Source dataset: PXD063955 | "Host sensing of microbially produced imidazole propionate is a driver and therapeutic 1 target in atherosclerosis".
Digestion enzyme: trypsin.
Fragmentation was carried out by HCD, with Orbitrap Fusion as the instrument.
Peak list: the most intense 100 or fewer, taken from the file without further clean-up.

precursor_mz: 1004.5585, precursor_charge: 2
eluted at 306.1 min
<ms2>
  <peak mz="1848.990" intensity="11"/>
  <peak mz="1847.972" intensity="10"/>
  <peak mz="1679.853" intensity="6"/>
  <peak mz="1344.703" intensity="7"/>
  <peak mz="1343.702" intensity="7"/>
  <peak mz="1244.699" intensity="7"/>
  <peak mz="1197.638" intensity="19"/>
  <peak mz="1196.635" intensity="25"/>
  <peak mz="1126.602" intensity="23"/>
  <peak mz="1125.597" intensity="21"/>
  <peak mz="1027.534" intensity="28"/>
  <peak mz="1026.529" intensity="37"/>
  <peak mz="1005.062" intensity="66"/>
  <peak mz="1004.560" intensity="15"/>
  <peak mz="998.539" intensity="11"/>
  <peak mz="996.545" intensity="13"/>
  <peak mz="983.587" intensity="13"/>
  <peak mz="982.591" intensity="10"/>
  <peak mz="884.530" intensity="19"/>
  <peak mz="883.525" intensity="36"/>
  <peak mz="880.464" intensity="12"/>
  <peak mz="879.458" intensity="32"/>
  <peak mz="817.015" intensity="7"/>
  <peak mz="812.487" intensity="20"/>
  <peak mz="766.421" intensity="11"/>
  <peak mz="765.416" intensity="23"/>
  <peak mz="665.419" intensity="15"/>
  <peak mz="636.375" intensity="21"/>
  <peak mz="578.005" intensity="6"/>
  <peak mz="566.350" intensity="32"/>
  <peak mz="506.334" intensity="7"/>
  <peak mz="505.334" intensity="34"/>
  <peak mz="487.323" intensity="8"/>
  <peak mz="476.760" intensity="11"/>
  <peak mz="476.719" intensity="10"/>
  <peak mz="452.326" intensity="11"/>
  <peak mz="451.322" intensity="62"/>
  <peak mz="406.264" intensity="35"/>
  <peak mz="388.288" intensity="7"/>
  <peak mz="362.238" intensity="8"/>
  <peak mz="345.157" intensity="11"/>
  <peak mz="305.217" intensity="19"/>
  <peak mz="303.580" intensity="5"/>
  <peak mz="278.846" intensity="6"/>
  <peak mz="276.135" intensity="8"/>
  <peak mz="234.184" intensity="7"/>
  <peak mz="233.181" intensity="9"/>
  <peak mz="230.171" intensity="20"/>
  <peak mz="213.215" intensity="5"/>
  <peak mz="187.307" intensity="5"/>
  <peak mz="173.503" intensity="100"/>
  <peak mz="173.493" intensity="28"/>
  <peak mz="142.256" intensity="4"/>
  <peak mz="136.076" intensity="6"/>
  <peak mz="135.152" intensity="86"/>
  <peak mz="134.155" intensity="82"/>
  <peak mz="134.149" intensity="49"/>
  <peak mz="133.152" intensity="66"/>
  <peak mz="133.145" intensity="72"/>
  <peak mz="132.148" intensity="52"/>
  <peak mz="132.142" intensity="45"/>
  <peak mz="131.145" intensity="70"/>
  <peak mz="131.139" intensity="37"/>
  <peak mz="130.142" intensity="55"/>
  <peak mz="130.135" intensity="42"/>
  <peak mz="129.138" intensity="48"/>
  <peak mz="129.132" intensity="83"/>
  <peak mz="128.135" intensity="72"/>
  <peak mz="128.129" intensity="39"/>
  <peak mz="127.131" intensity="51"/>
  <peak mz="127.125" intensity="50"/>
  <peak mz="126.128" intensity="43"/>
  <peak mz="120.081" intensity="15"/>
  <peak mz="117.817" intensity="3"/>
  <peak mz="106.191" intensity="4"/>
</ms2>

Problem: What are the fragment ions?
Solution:
- 120.081: immonium F
- 126.128: reporter
- 127.125: reporter
- 127.131: reporter
- 128.129: reporter
- 128.135: reporter
- 129.132: reporter
- 129.138: reporter
- 130.135: reporter
- 130.142: reporter
- 131.139: reporter
- 131.145: reporter
- 132.142: reporter
- 132.148: reporter
- 133.145: reporter
- 133.152: reporter
- 134.149: reporter
- 134.155: reporter
- 135.152: reporter
- 305.217: cleaved tag
- 406.264: b1
- 451.322: y1
- 452.326: y1 M+1
- 487.323: b2-H2O
- 505.334: b2
- 506.334: b2 M+1
- 566.350: y2
- 636.375: b3
- 665.419: y3
- 765.416: b4
- 766.421: b4 M+1
- 812.487: y4
- 879.458: b5
- 880.464: b5 M+1
- 883.525: y5
- 884.530: y5 M+1
- 982.591: y6
- 998.539: a6
- 1004.560: precursor^2
- 1026.529: b6
- 1027.534: b6 M+1
- 1125.597: b7
- 1126.602: b7 M+1
- 1196.635: b8
- 1197.638: b8 M+1
- 1343.702: b9
- 1344.703: b9 M+1

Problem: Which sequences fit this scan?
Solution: (+304.21)-TVMENFVAFVDK(+304.21) [99%]

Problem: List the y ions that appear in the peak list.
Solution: y1, y2, y3, y4, y5 and y6.